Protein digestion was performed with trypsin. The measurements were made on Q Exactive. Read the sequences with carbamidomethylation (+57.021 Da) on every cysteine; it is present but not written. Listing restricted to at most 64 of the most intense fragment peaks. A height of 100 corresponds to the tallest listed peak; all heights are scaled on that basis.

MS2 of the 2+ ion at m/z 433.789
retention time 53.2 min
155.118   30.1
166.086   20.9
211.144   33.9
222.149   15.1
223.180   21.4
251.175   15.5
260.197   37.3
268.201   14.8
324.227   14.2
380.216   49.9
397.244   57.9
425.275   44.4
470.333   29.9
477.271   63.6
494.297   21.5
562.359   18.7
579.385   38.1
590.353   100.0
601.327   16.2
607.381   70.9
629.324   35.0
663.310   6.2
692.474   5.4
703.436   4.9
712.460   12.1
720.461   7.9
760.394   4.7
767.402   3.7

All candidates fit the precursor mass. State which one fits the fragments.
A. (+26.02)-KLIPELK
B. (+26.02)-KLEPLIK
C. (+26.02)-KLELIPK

B, that is, (+26.02)-KLEPLIK. Matched b and y ions stand at 6 for A, 9 for B and 6 for C.

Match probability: 90%
Peak labels: 590.35 -> b5-NH3; 607.38 -> b5; 477.27 -> b4-NH3; 397.24 -> b3; 380.22 -> b3-NH3; 425.28 -> parent-NH3++; 579.39 -> a5; 260.20 -> y2; 211.14 -> internal PL; 155.12 -> b1; 470.33 -> y4; 494.30 -> b4; 251.18 -> b2-NH3; 268.20 -> b2; 324.23 -> internal PLI; 712.46 -> y6; 720.46 -> b6; 692.47 -> a6; 703.44 -> b6-NH3